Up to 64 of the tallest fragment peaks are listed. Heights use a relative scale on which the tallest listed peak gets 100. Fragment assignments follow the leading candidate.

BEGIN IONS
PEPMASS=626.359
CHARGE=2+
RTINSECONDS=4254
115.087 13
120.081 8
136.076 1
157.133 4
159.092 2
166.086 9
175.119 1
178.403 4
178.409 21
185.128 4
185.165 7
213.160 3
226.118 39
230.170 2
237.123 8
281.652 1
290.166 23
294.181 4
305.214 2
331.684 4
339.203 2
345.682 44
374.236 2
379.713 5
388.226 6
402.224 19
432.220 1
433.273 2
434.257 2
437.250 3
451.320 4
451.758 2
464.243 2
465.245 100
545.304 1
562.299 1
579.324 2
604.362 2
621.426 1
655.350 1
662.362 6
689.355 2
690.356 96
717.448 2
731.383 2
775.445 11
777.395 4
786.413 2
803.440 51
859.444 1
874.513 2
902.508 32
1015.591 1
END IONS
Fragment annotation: 166.086 -> y1+ | 237.123 -> y2+ | 465.245 -> b1+ | 562.299 -> b2+ | 690.356 -> b3+ | 803.440 -> b4+ | 902.508 -> b5+ | 1015.591 -> b6+ | 786.413 -> b4-NH3+ | 437.250 -> a1+ | 662.362 -> a3+ | 775.445 -> a4+ | 874.513 -> a5+ | 157.133 -> internal IA-CO | 185.128 -> internal IA | 185.165 -> internal IV-CO | 213.160 -> internal IV | 226.118 -> internal PQ | 339.203 -> internal PQI | 120.081 -> imm. F | 305.214 -> tag ion
Best match: (tmtpro)-C(cam)PQIVIAF - 99%
Modifications: a TMTpro tag on the N-terminus and carbamidomethylation on C1
Monoisotopic mass: 1250.7018 Da
Bond coverage: 7 of 7
Precursor neutral mass: 1250.703 Da

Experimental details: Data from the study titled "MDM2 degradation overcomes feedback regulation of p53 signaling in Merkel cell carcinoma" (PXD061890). In terms of species, the sample is from Homo sapiens. Proteolysis was carried out with trypsin. Mass spectrometer: Orbitrap Fusion Lumos. Fragmentation method: HCD.